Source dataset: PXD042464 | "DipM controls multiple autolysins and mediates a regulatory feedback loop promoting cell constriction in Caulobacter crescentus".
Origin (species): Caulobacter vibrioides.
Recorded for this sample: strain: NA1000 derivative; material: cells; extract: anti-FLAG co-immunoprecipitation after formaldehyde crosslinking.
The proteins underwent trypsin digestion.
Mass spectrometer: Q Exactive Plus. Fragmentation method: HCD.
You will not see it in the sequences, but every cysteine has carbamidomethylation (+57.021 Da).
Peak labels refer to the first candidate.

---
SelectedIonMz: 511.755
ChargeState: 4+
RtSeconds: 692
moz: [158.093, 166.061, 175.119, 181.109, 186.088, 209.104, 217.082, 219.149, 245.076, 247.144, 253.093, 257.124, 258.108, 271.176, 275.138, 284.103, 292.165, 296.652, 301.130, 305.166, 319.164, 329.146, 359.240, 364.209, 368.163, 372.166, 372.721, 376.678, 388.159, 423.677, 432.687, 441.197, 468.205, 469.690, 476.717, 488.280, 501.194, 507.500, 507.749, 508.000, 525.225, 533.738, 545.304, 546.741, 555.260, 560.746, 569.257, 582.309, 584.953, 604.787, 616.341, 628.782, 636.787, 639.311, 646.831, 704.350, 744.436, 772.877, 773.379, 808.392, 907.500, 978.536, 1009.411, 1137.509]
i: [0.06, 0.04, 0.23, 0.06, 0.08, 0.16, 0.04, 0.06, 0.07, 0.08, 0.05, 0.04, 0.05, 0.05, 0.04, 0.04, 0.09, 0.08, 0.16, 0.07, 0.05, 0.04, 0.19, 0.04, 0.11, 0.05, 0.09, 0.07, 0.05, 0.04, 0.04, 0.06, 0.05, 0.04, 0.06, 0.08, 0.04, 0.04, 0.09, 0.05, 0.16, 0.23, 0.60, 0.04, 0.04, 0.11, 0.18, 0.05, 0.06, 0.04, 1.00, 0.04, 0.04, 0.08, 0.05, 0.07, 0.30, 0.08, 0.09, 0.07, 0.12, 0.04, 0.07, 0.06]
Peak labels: y6 at 616.341; y5 at 545.304; y7 at 744.436; y1 at 175.119; b9^2 at 533.738; y3 at 359.240; b10^2 at 569.257; int HA at 209.104; int YH at 301.130; b9-NH3^2 at 525.225; y8 at 907.500; b10-NH3^2 at 560.746; b6-NH3^2 at 368.163; y14^2 M+1 at 773.379; y7^2 at 372.721; precursor-NH3^4 M+1 at 507.749; b2 at 292.165; int AN at 186.088; y4 at 488.280; y17^3 at 639.311; y14^2 at 772.877; y15^2 at 808.392; y13^2 at 704.350; b6^2 at 376.678; int DE at 245.076; b7^2 at 441.197; b10 at 1137.509; y16^3 at 584.953; int HA-CO at 181.109; y1-NH3 at 158.093; b8^2 at 476.717; int AGE at 258.108; b5^2 at 319.164; y12^2 at 646.831; int YHA at 372.166; b8-NH3^2 at 468.205; precursor-NH3^4 M+2 at 508.000; int HD at 253.093; y11^2 at 582.309; y2-NH3 at 271.176; precursor-NH3^4 at 507.500; b2-NH3 at 275.138; int AGEA at 329.146; b7-NH3^2 at 432.687; y9 at 978.536; int ANA at 257.124; int DE-CO at 217.082; y7-NH3^2 at 364.209
Assignment: KYHAHDEANAYKAGEAIR (99%)
PTMs: none; Chemical formula: C89H134N28O28; Monoisotopic mass: 2042.9922 Da; Bond coverage: 16 of 17; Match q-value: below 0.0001; Species: Caulobacter vibrioides; Order not shown by the fragments: A16-I17